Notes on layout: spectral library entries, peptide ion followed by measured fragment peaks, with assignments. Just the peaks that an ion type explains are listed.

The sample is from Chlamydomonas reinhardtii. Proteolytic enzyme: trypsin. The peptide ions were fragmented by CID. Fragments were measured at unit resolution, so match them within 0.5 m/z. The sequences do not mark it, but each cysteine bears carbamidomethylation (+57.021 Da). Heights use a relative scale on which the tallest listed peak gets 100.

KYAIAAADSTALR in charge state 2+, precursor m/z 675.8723
* 274.2 [2] [b2-H2O+]
* 275.3 [3] [b2-NH3+]
* 292.1 [6] [b2+]
* 345.1 [5] [b3-H2O+]
* 363.2 [5] [b3+]
* 448.2 [8] [a4+]
* 458.3 [4] [b4-H2O+]
* 460.2 [3] [y4+]
* 476.2 [20] [b4+]
* 477.2 [3] [b4+ iso1]
* 519.3 [7] [a5+]
* 547.3 [56] [y5+ or b5+]
* 590.4 [4] [a6+]
* 618.3 [18] [b6+]
* 619.3 [4] [b6+ iso1]
* 661.4 [2] [a7+]
* 662.3 [25] [y6+]
* 663.3 [5] [y6+ iso1]
* 689.4 [7] [b7+]
* 690.3 [2] [b7+ iso1]
* 733.4 [45] [y7+]
* 734.3 [10] [y7+ iso1]
* 804.4 [86] [y8+]
* 805.3 [24] [y8+ iso1]
* 875.4 [100] [y9+]
* 876.4 [33] [y9+ iso1]
* 891.5 [2] [b9+]
* 988.6 [38] [y10+]
* 989.6 [13] [y10+ iso1]
* 992.5 [3] [b10+]
* 1059.6 [55] [y11+]
* 1060.6 [25] [y11+ iso1]
* 1063.5 [2] [b11+]
* 1176.7 [6] [b12+]
* 1177.6 [3] [b12+ iso1]
* 1222.7 [44] [y12+]
* 1223.7 [24] [y12+ iso1]
Confidence: 0.99

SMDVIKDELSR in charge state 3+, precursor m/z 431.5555
* 219.3 [4] [b2+]
* 334.3 [3] [b3+]
* 374.4 [3] [y6++]
* 422.0 [8] [y7-H2O++]
* 480.7 [9] [y8++]
* 538.1 [100] [y9++]
* 603.5 [2] [y10++]
* 619.3 [4] [y5+]
* 620.3 [2] [y5+ iso1]
* 674.4 [3] [b6+]
Confidence: 0.99

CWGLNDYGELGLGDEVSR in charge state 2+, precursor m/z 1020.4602
* 347.2 [6] [b2+]
* 404.3 [14] [b3+]
* 490.4 [17] [y4+]
* 517.4 [7] [b4+]
* 605.4 [8] [y5+]
* 662.4 [65] [y6+]
* 663.4 [18] [y6+ iso1]
* 728.4 [8] [b6-H2O+]
* 729.4 [17] [b6-NH3+]
* 730.5 [6] [b6-NH3+ iso1]
* 746.4 [11] [b6+]
* 775.5 [20] [y7+]
* 776.5 [8] [y7+ iso1]
* 832.6 [100] [y8+]
* 833.6 [38] [y8+ iso1]
* 891.4 [7] [b7-H2O+]
* 892.4 [17] [b7-NH3+]
* 893.4 [8] [b7-NH3+ iso1]
* 909.5 [9] [b7+]
* 945.6 [58] [y9+]
* 946.6 [27] [y9+ iso1]
* 949.4 [6] [b8-NH3+]
* 1011.8 [8] [prec-H2O++]
* 1074.6 [15] [y10+]
* 1075.6 [9] [y10+ iso1]
* 1078.5 [12] [b9-NH3+]
* 1079.5 [6] [b9-NH3+ iso1]
* 1095.5 [12] [b9+]
* 1096.5 [7] [b9+ iso1]
* 1131.7 [80] [y11+]
* 1132.6 [41] [y11+ iso1]
* 1190.6 [8] [b10-H2O+]
* 1191.6 [18] [b10-NH3+]
* 1192.6 [9] [b10-NH3+ iso1]
* 1208.6 [18] [b10+]
* 1209.5 [13] [b10+ iso1]
* 1294.7 [51] [y12+]
* 1295.7 [32] [y12+ iso1]
* 1360.6 [9] [b12-H2O+]
* 1361.7 [12] [b12-NH3+]
* 1362.7 [6] [b12-NH3+ iso1]
* 1378.7 [19] [b12+]
* 1379.7 [13] [b12+ iso1]
* 1409.8 [30] [y13+]
* 1410.7 [21] [y13+ iso1]
* 1523.8 [47] [y14+]
* 1524.7 [34] [y14+ iso1]
* 1636.8 [8] [y15+]
* 1637.8 [8] [y15+ iso1]
* 1693.8 [37] [y16+]
* 1694.8 [33] [y16+ iso1]
Confidence: 0.99